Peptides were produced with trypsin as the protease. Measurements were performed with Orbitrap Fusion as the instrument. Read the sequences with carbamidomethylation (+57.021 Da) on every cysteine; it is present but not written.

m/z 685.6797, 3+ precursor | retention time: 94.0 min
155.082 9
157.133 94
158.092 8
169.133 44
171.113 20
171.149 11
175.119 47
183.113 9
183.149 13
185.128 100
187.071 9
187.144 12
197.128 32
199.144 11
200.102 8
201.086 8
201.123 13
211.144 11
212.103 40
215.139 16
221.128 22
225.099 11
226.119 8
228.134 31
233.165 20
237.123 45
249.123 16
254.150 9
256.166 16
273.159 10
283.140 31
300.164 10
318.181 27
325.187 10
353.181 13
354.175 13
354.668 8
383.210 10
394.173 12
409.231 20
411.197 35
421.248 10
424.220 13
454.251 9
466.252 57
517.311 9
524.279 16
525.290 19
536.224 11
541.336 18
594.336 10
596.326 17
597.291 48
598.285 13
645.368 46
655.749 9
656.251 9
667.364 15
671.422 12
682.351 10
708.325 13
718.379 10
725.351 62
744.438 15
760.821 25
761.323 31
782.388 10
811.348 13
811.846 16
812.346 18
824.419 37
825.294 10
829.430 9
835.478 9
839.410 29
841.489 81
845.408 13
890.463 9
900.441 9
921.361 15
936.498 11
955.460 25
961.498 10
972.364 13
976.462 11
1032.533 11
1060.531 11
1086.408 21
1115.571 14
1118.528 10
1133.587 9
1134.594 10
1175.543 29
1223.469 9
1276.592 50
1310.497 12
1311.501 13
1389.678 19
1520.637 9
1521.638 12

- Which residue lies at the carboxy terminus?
  Arginine, i.e. R.

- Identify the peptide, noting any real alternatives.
  - ALAPNAQITGYMVQMGPHR | 0.99

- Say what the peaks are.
  - y1, 175.119
- y3, 409.231
- y4, 466.252
- y5, 597.291
- y6, 725.351
- y7, 824.419
- y8, 955.460
- y9, 1118.528
- y10, 1175.543
- y11, 1276.592
- y12, 1389.678
- y16++, 900.441
- b2, 185.128
- b3, 256.166
- y1-NH3, 158.092
- y6-NH3, 708.325
- y6-NH3++, 354.668
- a2, 157.133
- int. APN, 283.140
- int. APNA, 354.175
- int. PNAQ, 411.197
- int. PNAQI, 524.279
Apparently also in the isolation window: IGFITPLSHNFCESCNR (3+, m/z 684.65): b2 171.113, b3 318.181, y4 536.224, y6 825.294, y7 972.364, y8 1086.408, y9 1223.469, y10 1310.497, y12 1520.637